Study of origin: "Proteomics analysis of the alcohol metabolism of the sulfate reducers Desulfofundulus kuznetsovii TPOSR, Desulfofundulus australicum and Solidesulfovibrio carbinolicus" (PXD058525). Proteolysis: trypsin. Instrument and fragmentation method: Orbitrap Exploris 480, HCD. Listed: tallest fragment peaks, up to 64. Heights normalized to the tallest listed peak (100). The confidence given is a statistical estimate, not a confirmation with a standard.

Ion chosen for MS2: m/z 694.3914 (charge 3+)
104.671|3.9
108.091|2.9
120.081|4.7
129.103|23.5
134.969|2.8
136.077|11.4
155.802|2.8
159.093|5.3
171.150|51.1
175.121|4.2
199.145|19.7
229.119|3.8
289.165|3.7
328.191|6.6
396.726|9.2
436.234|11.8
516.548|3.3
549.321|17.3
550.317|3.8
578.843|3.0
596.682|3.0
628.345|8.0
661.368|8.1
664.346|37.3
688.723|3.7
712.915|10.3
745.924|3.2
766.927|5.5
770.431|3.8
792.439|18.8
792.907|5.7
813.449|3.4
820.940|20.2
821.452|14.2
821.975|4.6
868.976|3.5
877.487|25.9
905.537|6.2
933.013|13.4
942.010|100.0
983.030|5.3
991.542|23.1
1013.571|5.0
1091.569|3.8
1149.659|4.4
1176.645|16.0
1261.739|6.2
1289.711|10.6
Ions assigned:
* 175.121 = y(1)
* 289.165 = y(3)
* 436.234 = y(4)
* 549.321 = y(5)
* 664.346 = y(6)
* 792.439 = y(7)
* 396.726 = y(7) 2+
* 905.537 = y(8)
* 712.915 = y(12) 2+
* 770.431 = y(13) 2+
* 820.940 = y(14) 2+
* 877.487 = y(15) 2+
* 942.010 = y(16) 2+
* 628.345 = y(16) 3+
* 991.542 = y(17) 2+
* 661.368 = y(17) 3+
* 199.145 = b(2)
* 328.191 = b(3)
* 813.449 = b(7)
* 1013.571 = b(9)
* 1176.645 = b(10)
* 1289.711 = b(11)
* 766.927 = b(13) 2+
* 868.976 = y(15)-NH3 2+
* 933.013 = y(16)-H2O 2+
* 983.030 = y(17)-NH3 2+
* 171.150 = a(2)
* 688.723 = precursor-NH3 3+
* 229.119 = int VE
* 120.081 = imm(F)
* 136.077 = imm(Y)
ID: VVELTDRLSYIKDIFGGR
P(correct): 99%
Alternatives: none in contention
Formula: C94H153N25O28
Theoretical neutral mass: 2080.1317 Da
Precursor mass error: +9.9 ppm
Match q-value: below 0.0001
Protein match: Acetyl-coenzyme A carboxylase carboxyl transferase subunits beta/alpha (C3Y92_14705, A0A4P6HMF1)
Protein positions: 7-24